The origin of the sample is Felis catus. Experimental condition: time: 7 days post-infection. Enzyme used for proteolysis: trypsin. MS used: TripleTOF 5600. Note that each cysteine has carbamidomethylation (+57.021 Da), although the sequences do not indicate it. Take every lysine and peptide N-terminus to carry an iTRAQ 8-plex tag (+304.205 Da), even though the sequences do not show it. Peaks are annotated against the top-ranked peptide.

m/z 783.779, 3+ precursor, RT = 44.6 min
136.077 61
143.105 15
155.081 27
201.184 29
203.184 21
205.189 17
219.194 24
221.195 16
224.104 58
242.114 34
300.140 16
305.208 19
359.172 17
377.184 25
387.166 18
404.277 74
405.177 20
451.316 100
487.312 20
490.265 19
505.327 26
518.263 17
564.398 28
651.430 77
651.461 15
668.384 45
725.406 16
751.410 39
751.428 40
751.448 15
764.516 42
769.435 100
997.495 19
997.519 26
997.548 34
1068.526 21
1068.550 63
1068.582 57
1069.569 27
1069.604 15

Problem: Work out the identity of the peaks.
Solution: 451.32 is y1; 769.44 is b4; 651.43 is y3; 404.28 is b1; 136.08 is imm(Y); 224.10 is PGS-H2O internal; 1068.58 is b7; 668.38 is b3; 764.52 is y4; 751.43 is b4-H2O; 242.11 is PGS internal; 564.40 is y2; 155.08 is PG internal; 997.52 is b6; 505.33 is b2; 405.18 is PGSY internal; 487.31 is b2-H2O

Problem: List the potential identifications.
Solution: VTYTPMAPGSYLISIK, probability 99%

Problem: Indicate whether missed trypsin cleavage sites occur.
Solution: No missed cleavages.

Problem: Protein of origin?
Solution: Calponin-homology (CH) domain-containing protein (FLNA, A0ABI7VSR4), residues 2485 to 2500.

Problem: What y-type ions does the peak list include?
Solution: y1, y2, y3 and y4.

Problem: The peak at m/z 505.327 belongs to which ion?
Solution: The signal at m/z 505.327 is annotated b2: the first 2 residues (VT), charge 1+.